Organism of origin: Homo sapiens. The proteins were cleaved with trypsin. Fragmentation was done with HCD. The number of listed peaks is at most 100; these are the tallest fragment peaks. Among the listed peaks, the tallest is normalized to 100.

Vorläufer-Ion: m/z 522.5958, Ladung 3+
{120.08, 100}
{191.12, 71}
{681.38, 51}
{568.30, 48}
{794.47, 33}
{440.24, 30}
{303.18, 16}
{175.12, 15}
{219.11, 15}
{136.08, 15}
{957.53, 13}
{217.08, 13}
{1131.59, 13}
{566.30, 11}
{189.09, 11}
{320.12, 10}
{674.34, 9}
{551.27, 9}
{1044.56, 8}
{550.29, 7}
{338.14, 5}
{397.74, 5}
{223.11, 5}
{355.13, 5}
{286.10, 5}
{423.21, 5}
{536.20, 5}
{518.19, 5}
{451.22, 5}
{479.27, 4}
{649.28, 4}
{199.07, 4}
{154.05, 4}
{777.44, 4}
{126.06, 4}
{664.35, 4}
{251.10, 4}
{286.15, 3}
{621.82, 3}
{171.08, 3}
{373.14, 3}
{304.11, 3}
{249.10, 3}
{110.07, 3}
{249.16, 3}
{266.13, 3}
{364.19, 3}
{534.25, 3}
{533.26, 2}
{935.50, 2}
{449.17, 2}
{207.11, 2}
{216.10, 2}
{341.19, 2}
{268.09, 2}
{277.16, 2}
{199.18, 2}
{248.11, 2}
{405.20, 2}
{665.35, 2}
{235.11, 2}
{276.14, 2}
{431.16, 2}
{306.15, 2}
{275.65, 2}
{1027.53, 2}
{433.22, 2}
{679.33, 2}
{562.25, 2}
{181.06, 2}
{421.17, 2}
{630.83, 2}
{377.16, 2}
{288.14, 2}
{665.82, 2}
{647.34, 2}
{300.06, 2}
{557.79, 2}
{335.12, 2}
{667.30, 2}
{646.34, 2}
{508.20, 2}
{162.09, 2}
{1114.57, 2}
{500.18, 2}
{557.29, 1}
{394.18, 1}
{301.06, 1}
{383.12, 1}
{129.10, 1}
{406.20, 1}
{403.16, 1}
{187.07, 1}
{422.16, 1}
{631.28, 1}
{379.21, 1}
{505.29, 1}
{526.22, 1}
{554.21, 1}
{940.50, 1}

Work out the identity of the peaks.
175.12 (y1 +R); 303.18 (y2 +Q); 440.24 (y3 +H); 568.30 (y4 +Q); 681.38 (y5 +I); 341.19 (y5²⁺); 794.47 (y6 +L); 397.74 (y6²⁺); 957.53 (y7 +Y); 479.27 (y7²⁺); 1044.56 (y8 +S); 1131.59 (y9 +S); 566.30 (y9²⁺); 630.83 (y10²⁺ +Q(deam)); 674.34 (y11²⁺ +S); 219.11 (b2 +AF); 306.15 (b3 +S); 286.15 (y2-NH3); 423.21 (y3-NH3); 550.29 (y4-H2O); 551.27 (y4-NH3); 276.14 (y4-NH3²⁺); 664.35 (y5-NH3); 777.44 (y6-NH3); 940.50 (y7-NH3); 1027.53 (y8-NH3); 1114.57 (y9-NH3); 557.29 (y9-H2O²⁺); 557.79 (y9-NH3²⁺); 621.82 (y10-H2O²⁺); 665.82 (y11-NH3²⁺); 288.14 (b3-H2O); 191.12 (a2); 189.09 (internal-SQ(deam)-CO); 199.07 (internal-SQ(deam)-H2O); 207.11 (internal-FS-CO); 217.08 (internal-SQ(deam)); 223.11 (internal-SY-CO); 235.11 (internal-FS); 249.16 (internal-YL-CO); 251.10 (internal-SY); 266.13 (internal-QH); 277.16 (internal-YL); 286.10 (internal-SQ(deam)S-H2O); 304.11 (internal-SQ(deam)S); 320.12 (internal-SSY-H2O); 338.14 (internal-SSY); 364.19 (internal-SYL); 379.21 (internal-IQH); 394.18 (internal-QHQ); 451.22 (internal-SSYL); 110.07 (H immonium); 120.08 (F immonium); 136.08 (Y immonium)

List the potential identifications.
{"AFSQ(deam)SSYLIQHQR": "99%"}

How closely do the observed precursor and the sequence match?
Theoretical m/z = 522.5951, thus error = +1.4 ppm.

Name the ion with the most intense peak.
Ion F immonium is the peak at m/z 120.08: the immonium ion of phenylalanine.

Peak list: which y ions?
y1, y2, y3, y4, y5, y6, y7, y8, y9, y10 and y11.

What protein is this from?
Endothelial zinc finger protein induced by tumor necrosis factor alpha (ZNF71, Q9NQZ8), residues 334 to 346.